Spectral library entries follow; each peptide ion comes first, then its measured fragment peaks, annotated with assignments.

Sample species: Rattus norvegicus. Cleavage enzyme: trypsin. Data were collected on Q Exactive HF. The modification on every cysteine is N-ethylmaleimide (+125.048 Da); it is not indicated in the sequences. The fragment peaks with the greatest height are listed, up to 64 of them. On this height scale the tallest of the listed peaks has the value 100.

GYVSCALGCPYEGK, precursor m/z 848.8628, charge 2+
1) 120.081 / 39%
2) 129.102 / 80% <y1-H2O>
3) 130.086 / 16% <y1-NH3>
4) 133.043 / 14%
5) 136.075 / 59% <immonium Y>
6) 147.113 / 26% <y1>
7) 159.092 / 11%
8) 159.113 / 11%
9) 169.133 / 33%
10) 171.112 / 10%
11) 171.149 / 15%
12) 175.119 / 48%
13) 178.053 / 23%
14) 183.149 / 25%
15) 187.107 / 14% <y2-NH3>
16) 191.118 / 23%
17) 193.096 / 28% <a2>
18) 197.129 / 15%
19) 201.068 / 16%
20) 201.123 / 11%
21) 204.134 / 23% <y2>
22) 209.128 / 18%
23) 210.025 / 42%
24) 211.143 / 12%
25) 215.139 / 10%
26) 221.091 / 28% <b2>
27) 233.131 / 100%
28) 237.122 / 13%
29) 240.134 / 11%
30) 254.149 / 28%
31) 261.125 / 33%
32) 265.117 / 11%
33) 276.165 / 13%
34) 302.530 / 13%
35) 347.203 / 14%
36) 418.241 / 22%
37) 421.156 / 22%
38) 547.282 / 21%
39) 593.291 / 38% <y5>
40) 646.369 / 49%
41) 660.368 / 22%
42) 711.836 / 16%
43) 712.338 / 16%
44) 716.367 / 12%
45) 807.388 / 12%
46) 830.404 / 12%
47) 831.399 / 12%
48) 840.415 / 11%
49) 877.473 / 11%
50) 878.352 / 29%
51) 888.423 / 55%
52) 957.500 / 10%
53) 991.450 / 17% <y8>
54) 1023.512 / 14%
55) 1062.501 / 11% <y9>
56) 1066.535 / 11%
57) 1074.499 / 33%
58) 1083.545 / 11%
59) 1098.493 / 17%
60) 1155.107 / 16%
61) 1161.536 / 42%
62) 1276.563 / 39%
63) 1377.558 / 12% <y11>
64) 1436.599 / 52%
Estimated probability: 90%